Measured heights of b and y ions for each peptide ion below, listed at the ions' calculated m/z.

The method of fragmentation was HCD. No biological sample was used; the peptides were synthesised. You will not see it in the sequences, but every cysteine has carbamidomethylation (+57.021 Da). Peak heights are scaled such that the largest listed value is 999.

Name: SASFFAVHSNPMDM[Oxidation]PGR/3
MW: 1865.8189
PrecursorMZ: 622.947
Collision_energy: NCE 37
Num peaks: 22
159.076 999 b2+
175.119 110 y1+
232.140 40 y2+
246.108 270 b3+
329.193 290 y3+
410.178 100 y7++
476.229 460 y4+
579.245 430 y10++
591.255 290 y5+
611.282 30 b6+
628.779 60 y11++
664.298 80 y12++
722.296 90 y6+
737.832 180 y13++
811.366 50 y14++
819.349 529 y7+
854.882 60 y15++
890.401 80 y16++
933.392 230 y8+
1020.424 500 y9+
1048.485 40 b10+
1157.483 230 y10+

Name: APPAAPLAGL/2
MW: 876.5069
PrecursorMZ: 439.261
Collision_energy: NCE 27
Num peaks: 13
132.102 739 y1+
169.097 180 b2+
189.123 999 y2+
260.160 160 y3+
266.150 110 b3+
337.187 460 b4+
408.224 460 b5+
470.297 370 y5+
505.277 110 b6+
618.361 729 b7+
689.398 719 b8+
709.424 140 y8+
746.420 589 b9+

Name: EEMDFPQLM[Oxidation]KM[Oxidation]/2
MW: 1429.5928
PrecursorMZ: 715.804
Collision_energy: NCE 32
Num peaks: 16
166.053 120 y1+
259.092 430 b2+
294.148 300 y2+
390.133 30 b3+
390.193 190 y6++
441.184 160 y3+
463.727 70 y7++
505.160 100 b4+
554.268 190 y4+
652.228 30 b5+
682.326 60 y5+
779.379 999 y6+
926.447 170 y7+
990.424 20 b8+
1041.474 110 y8+
1172.515 80 y9+

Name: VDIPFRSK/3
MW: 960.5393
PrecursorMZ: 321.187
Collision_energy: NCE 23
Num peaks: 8
147.113 10 y1+
215.103 50 b2+
317.687 999 y5++
374.229 100 y6++
390.246 20 y3+
431.743 100 y7++
537.314 110 y4+
634.367 759 y5+

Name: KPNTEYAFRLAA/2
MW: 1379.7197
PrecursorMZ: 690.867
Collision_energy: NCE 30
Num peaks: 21
161.092 30 y2+
226.155 380 b2+
340.198 40 b3+
430.277 80 y4+
441.246 60 b4+
554.283 190 b9++
570.288 100 b5+
577.346 90 y5+
578.293 50 y10++
610.825 80 b10++
626.820 669 y11++
646.343 270 b11++
648.383 310 y6+
733.352 60 b6+
804.389 80 b7+
811.446 529 y7+
940.489 330 y8+
951.457 60 b8+
1041.536 490 y9+
1155.579 669 y10+
1252.632 999 y11+

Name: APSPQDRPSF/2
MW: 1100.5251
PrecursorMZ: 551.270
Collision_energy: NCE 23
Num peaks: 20
166.086 40 y1+
169.097 280 b2+
256.129 470 b3+
350.171 90 y3+
375.182 30 y6++
423.709 699 y7++
425.214 10 b8++
467.225 849 y8++
468.730 70 b9++
481.241 30 b5+
506.272 100 y4+
515.751 999 y9++
596.267 80 b6+
621.299 80 y5+
749.358 70 y6+
752.369 60 b7+
846.410 829 y7+
933.442 609 y8+
936.453 20 b9+
1030.495 30 y9+

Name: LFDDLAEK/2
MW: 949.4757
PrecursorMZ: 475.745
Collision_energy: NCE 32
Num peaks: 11
147.113 230 y1+
261.160 110 b2+
276.155 190 y2+
347.193 250 y3+
376.187 20 b3+
419.203 40 y7++
460.277 230 y4+
491.214 40 b4+
575.304 230 y5+
690.330 999 y6+
837.399 719 y7+